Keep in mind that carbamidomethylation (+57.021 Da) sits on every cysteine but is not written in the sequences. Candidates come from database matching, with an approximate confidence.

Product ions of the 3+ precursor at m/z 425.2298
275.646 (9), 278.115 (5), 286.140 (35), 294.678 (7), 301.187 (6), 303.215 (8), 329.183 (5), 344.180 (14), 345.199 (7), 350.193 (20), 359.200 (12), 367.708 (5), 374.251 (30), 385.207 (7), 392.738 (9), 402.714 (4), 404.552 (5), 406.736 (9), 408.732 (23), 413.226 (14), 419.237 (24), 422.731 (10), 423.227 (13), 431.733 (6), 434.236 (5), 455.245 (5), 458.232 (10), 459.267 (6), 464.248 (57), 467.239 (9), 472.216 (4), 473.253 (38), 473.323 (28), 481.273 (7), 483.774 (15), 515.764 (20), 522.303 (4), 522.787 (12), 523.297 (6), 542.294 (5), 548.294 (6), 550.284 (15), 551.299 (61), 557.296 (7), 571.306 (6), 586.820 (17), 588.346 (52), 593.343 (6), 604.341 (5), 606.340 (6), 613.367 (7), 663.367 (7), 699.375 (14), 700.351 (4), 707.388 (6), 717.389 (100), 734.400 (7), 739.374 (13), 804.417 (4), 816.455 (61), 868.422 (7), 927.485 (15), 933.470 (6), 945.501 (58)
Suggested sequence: TAGVEVEDVAKR
Confidence in the match: 99%
PTMs: none
Formula: C53H92N16O20
Intensity explained: 70%
Bonds covered: 11 of 11
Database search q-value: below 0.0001
Source protein: Glycine dehydrogenase (decarboxylating) (gcvP, A0A7Y4MRW8)
Protein positions: 827-838
Taxon: Myxococcus xanthus
Neutral mass: 1272.668 Da
Annotated peaks:
275.646 9 unknown
278.115 5 unknown
286.140 35 int. GVE
294.678 7 y5^2
301.187 6 a4
303.215 8 y2
329.183 5 b4
344.180 14 unknown
345.199 7 unknown
350.193 20 y6-H2O^2
359.200 12 y6^2
367.708 5 unknown
374.251 30 y3
385.207 7 int. GVEV
392.738 9 unknown
402.714 4 unknown
404.552 5 unknown
406.736 9 unknown
408.732 23 y7^2
413.226 14 unknown
419.237 24 unknown
422.731 10 unknown
423.227 13 unknown
431.733 6 unknown
434.236 5 unknown
455.245 5 unknown
458.232 10 b5
459.267 6 unknown
464.248 57 y8-H2O^2
467.239 9 unknown
472.216 4 unknown
473.253 38 y8^2
473.323 28 y4
481.273 7 unknown
483.774 15 unknown
515.764 20 unknown
522.303 4 unknown
522.787 12 y9^2
523.297 6 unknown
542.294 5 y10-H2O^2
548.294 6 unknown
550.284 15 b11^2
551.299 61 y10^2
557.296 7 b6
571.306 6 unknown
586.820 17 y11^2
588.346 52 y5
593.343 6 unknown
604.341 5 unknown
606.340 6 unknown
613.367 7 unknown
663.367 7 unknown
699.375 14 y6-H2O
700.351 4 y6-NH3
707.388 6 unknown
717.389 100 y6
734.400 7 unknown
739.374 13 unknown
804.417 4 unknown
816.455 61 y7
868.422 7 unknown
927.485 15 y8-H2O
933.470 6 unknown
945.501 58 y8

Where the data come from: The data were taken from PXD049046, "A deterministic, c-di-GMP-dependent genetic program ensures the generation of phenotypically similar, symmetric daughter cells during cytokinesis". The sample material stems from Myxococcus xanthus. The sample: material: cells; treatment: biotin 100 µM and cephalexin 35 µg/ml; time: 4 h; medium: 1% CTT liquid medium; extract: streptavidin enrichment of biotinylated proteins, on-bead tryptic digest. Proteolysis: trypsin. The peptide ions were fragmented by HCD; the mass spectrometer was Orbitrap Exploris 480.